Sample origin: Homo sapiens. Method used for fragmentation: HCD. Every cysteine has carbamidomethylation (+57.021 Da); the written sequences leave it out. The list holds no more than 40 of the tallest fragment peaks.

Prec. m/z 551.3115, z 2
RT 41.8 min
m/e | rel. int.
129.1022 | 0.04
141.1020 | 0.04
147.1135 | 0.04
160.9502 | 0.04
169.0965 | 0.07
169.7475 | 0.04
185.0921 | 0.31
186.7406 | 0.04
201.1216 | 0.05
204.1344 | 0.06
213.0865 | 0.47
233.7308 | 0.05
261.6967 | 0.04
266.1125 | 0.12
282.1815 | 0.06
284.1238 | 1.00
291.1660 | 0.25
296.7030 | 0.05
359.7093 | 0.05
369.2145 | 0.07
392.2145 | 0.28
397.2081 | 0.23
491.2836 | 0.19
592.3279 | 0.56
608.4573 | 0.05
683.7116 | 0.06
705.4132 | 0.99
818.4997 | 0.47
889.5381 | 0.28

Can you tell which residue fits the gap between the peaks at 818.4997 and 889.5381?
The difference is 71.0384, which corresponds to alanine (A), residue mass 71.0371.

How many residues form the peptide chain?
Residue count: 11.

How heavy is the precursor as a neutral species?
1100.608 Da, found by subtracting 1.00728 from the m/z and multiplying the difference by 2.

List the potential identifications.
#1 DPALLTVTSGK (0.99)

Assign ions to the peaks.
- y1-18, 129.1022
- int. PA-28, 141.1020
- y1, 147.1135
- int. PA, 169.0965
- a2, 185.0921
- int. TV, 201.1216
- y2, 204.1344
- b2, 213.0865
- b3-18, 266.1125
- int. PAL, 282.1815
- b3, 284.1238
- y3, 291.1660
- a4, 369.2145
- y4, 392.2145
- b4, 397.2081
- y5, 491.2836
- y6, 592.3279
- y7, 705.4132
- y8, 818.4997
- y9, 889.5381

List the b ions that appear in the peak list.
b2, b3 and b4.

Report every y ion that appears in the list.
y1, y2, y3, y4, y5, y6, y7, y8 and y9.

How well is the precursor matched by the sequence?
The mass error is +0.6 ppm, as the calculated m/z is 551.3111.